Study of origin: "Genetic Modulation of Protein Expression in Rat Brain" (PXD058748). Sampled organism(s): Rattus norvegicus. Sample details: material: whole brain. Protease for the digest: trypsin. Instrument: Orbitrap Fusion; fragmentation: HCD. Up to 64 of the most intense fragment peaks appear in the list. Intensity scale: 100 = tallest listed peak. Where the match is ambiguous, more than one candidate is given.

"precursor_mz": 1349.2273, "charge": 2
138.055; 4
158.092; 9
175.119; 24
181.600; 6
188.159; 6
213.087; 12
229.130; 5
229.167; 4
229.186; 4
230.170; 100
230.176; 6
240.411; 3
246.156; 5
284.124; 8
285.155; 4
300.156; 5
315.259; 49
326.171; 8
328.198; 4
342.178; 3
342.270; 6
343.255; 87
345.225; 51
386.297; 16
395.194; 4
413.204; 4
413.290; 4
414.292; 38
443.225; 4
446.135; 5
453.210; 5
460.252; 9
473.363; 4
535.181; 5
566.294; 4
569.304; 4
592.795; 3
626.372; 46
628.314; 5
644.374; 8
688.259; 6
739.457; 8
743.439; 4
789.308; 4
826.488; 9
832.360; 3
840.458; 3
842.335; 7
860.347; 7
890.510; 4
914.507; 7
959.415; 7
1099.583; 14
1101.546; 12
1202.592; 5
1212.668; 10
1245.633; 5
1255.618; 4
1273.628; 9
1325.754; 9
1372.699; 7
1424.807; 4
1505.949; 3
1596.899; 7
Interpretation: [+229.1629]-LAPDLSC[+57.0215]DTAVILGQGNVALDVAR
Est. probability: 99%
PTMs: a TMT 6/10/11-plex tag on the N-terminus and carbamidomethylation on C7
Molecular formula: C113[13C]4H198N31[15N]O38S
Precursor mass error: +1.1 ppm
Share of listed intensity explained: 84%
Cleavages seen: 18 of 23
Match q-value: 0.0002
Protein's organism: Rattus norvegicus
Precursor neutral mass: 2696.440 Da
Identified fragments:
* 158.092 = y1-17
* 175.119 = y1
* 213.087 = internal PD
* 229.130 = y2-17
* 230.170 = tag ion
* 246.156 = y2
* 284.124 = internal APD
* 285.155 = internal NVA
* 300.156 = internal ALD
* 315.259 = a1
* 326.171 = internal PDL
* 328.198 = y3-17
* 342.178 = internal GNVA
* 343.255 = b1
* 345.225 = y3
* 386.297 = a2
* 413.204 = internal PDLS
* 414.292 = b2
* 443.225 = y4-17
* 460.252 = y4
* 626.372 = b4
* 644.374 = y6
* 688.259 = internal PDLSC[+57.0215]D
* 739.457 = b5
* 743.439 = y7
* 826.488 = b6
* 840.458 = y8-17
* 914.507 = y9
* 1099.583 = y11
* 1101.546 = b8
* 1202.592 = b9
* 1212.668 = y12
* 1245.633 = a10
* 1255.618 = b10-18
* 1273.628 = b10
* 1325.754 = y13
* 1372.699 = b11
* 1596.899 = y16